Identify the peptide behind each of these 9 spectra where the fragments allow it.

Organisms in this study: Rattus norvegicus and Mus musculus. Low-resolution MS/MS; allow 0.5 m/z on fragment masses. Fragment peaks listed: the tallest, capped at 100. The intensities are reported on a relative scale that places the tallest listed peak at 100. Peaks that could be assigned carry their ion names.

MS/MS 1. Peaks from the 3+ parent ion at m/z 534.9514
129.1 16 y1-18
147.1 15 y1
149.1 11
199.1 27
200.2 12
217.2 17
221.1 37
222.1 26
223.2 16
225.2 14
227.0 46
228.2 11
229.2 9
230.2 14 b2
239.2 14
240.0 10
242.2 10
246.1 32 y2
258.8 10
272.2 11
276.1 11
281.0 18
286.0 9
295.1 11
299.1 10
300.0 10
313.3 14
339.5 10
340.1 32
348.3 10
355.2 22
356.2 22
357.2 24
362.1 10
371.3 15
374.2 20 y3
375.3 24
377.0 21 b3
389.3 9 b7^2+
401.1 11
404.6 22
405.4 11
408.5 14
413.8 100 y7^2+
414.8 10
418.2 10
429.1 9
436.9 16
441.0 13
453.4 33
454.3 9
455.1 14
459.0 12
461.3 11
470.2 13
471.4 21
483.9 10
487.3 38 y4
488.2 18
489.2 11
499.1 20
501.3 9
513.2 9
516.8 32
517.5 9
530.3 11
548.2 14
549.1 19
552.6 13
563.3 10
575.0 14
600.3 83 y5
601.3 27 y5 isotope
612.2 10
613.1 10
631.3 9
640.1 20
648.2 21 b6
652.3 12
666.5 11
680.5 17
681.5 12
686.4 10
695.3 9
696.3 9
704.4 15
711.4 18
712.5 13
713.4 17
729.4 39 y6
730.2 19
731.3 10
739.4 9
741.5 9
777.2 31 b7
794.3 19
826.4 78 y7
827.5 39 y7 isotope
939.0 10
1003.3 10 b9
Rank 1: TKM[Oxidation]PSSEPELIQVK
Confidence: very strong

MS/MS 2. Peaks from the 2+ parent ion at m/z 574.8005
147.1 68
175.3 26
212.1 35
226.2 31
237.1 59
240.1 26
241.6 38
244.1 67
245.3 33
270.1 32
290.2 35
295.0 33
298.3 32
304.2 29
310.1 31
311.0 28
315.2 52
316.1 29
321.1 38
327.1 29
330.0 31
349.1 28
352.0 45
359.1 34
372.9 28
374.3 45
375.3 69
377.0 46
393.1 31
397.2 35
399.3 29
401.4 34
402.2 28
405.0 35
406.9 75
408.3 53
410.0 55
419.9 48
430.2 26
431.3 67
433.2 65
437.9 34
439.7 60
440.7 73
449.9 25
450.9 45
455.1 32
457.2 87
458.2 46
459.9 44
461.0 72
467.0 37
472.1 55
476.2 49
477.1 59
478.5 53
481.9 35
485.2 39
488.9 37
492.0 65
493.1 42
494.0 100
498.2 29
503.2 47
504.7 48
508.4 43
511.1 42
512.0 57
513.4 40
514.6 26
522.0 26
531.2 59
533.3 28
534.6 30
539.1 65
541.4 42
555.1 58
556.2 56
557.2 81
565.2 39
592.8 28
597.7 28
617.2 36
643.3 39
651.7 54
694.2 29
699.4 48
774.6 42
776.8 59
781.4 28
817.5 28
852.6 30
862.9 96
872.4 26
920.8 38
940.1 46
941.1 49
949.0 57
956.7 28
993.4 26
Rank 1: not identified

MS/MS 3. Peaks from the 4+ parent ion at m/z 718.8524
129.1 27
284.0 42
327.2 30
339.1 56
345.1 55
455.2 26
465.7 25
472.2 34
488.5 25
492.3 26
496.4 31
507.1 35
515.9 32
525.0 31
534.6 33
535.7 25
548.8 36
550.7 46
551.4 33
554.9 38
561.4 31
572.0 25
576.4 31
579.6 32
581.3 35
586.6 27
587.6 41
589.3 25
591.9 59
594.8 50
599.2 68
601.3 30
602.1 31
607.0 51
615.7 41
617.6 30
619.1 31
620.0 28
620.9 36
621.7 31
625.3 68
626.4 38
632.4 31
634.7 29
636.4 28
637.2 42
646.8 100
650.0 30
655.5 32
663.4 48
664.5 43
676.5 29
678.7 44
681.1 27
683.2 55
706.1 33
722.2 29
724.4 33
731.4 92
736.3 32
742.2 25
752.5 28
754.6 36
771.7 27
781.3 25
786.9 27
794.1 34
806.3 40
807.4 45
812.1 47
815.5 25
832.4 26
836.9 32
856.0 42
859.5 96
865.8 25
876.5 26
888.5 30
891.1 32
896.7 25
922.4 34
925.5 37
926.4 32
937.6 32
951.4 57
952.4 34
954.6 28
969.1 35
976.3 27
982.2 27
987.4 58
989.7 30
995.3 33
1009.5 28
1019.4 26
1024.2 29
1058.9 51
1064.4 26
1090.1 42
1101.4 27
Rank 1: none found

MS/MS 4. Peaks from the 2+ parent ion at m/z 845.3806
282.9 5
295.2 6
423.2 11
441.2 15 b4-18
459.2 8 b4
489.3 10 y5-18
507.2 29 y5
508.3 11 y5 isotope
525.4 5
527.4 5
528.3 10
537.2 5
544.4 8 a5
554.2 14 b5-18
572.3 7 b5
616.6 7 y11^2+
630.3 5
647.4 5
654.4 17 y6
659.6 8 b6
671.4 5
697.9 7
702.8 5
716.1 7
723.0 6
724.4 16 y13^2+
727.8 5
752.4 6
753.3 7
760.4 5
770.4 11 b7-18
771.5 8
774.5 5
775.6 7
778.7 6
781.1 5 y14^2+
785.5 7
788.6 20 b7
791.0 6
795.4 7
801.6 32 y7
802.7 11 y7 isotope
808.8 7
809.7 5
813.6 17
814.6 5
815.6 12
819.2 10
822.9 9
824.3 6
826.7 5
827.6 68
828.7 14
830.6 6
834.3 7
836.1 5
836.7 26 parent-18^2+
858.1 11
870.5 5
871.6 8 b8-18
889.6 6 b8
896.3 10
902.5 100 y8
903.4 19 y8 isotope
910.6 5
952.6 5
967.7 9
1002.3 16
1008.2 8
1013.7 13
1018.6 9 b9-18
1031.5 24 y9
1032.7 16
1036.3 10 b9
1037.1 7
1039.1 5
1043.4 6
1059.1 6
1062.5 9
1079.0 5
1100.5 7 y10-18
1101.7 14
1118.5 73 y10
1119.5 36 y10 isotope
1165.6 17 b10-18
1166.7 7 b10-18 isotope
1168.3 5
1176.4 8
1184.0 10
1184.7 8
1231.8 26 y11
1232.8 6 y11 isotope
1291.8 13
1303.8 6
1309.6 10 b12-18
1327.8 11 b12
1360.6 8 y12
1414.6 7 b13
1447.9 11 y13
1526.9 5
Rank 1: EISELSETFM[Oxidation]SGSEK
Confidence: very strong

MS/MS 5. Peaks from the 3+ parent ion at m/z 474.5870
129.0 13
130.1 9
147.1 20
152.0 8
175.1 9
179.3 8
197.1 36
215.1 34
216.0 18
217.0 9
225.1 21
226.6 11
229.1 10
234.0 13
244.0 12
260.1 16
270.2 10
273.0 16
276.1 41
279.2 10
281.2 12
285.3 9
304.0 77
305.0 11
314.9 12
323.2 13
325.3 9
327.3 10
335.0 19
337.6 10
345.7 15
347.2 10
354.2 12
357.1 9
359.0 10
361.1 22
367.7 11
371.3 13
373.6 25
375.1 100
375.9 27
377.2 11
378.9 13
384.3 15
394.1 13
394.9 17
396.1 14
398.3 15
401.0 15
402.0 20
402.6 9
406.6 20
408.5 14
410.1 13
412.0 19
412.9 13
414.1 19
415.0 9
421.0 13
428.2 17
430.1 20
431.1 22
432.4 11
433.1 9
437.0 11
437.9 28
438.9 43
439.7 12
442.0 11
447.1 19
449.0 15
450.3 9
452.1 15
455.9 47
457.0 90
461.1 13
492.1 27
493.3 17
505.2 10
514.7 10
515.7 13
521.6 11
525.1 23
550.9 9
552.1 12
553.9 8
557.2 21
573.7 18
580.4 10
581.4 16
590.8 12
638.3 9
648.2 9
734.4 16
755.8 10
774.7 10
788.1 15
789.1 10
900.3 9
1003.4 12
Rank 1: no reliable match

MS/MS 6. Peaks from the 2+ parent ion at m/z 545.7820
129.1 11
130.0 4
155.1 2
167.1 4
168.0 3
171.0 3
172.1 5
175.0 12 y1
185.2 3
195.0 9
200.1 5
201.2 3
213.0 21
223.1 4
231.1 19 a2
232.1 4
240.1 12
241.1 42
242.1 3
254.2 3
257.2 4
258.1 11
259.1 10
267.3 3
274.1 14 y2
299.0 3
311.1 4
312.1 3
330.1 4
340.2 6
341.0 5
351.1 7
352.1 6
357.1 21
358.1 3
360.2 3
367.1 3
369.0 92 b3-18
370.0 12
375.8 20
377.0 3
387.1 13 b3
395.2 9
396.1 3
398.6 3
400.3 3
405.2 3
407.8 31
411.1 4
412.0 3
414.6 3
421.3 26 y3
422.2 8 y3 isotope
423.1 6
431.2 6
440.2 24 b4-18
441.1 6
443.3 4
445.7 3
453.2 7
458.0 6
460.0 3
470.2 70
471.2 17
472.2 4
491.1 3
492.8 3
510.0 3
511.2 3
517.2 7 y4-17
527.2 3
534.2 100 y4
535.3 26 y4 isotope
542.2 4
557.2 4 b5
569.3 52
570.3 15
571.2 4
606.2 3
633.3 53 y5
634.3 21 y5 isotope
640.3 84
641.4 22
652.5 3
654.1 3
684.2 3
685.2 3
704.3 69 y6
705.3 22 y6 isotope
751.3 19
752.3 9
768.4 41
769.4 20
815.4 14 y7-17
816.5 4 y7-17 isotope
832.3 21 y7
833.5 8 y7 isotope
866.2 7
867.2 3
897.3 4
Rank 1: EEQAVLM[Oxidation]VR
Confidence: very strong

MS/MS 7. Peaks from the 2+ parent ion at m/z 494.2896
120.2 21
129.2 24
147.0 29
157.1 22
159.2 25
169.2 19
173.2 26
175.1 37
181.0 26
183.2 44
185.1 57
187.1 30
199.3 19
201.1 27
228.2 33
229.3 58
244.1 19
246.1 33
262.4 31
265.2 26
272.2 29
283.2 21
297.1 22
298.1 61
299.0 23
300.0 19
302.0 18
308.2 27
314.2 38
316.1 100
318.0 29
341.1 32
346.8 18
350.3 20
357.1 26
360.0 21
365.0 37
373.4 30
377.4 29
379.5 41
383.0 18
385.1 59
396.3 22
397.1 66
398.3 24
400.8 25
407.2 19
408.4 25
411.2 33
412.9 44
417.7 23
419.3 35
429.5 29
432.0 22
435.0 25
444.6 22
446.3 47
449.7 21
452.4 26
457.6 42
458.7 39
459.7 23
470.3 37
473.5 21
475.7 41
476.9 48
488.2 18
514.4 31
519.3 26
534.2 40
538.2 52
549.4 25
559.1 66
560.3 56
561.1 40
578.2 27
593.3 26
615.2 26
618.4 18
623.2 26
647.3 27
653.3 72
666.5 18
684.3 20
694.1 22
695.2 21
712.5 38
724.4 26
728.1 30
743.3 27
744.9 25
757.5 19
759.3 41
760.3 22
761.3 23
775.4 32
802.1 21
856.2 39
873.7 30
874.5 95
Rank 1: unknown

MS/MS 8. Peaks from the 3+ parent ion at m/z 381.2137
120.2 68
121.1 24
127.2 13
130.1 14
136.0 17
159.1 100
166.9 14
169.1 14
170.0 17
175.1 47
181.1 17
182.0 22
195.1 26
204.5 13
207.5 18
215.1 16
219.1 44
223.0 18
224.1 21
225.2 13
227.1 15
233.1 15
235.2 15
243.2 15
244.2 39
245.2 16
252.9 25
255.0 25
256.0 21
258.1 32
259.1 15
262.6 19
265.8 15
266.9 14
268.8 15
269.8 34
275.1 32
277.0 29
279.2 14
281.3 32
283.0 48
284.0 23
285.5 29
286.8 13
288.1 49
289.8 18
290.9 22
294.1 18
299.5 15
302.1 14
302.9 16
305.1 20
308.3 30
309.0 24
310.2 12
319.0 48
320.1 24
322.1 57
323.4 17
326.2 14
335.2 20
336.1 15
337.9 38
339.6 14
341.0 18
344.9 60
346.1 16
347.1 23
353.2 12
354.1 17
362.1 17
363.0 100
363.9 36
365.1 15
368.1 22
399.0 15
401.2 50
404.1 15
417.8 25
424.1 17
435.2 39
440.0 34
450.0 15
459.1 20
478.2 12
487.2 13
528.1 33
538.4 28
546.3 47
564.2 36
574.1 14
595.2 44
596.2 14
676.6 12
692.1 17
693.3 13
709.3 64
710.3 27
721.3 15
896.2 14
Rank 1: no confident match

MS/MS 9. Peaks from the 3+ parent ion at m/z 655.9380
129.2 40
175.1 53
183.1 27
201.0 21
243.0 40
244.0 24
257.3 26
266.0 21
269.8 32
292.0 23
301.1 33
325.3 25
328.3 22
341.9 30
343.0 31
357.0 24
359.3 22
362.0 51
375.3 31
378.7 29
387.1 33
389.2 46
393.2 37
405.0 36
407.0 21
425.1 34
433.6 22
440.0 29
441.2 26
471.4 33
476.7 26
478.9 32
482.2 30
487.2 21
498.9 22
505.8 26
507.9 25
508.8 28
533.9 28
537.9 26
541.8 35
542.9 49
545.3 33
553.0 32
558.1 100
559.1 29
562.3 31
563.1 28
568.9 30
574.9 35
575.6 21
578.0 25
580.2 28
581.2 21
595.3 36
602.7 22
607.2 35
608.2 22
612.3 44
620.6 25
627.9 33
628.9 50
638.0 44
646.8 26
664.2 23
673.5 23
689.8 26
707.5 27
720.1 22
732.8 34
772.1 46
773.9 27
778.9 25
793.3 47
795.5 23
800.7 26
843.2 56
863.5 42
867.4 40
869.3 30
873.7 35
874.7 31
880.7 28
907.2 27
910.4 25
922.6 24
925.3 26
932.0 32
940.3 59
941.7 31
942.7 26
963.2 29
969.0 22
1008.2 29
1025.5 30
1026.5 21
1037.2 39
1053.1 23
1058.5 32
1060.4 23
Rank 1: unassigned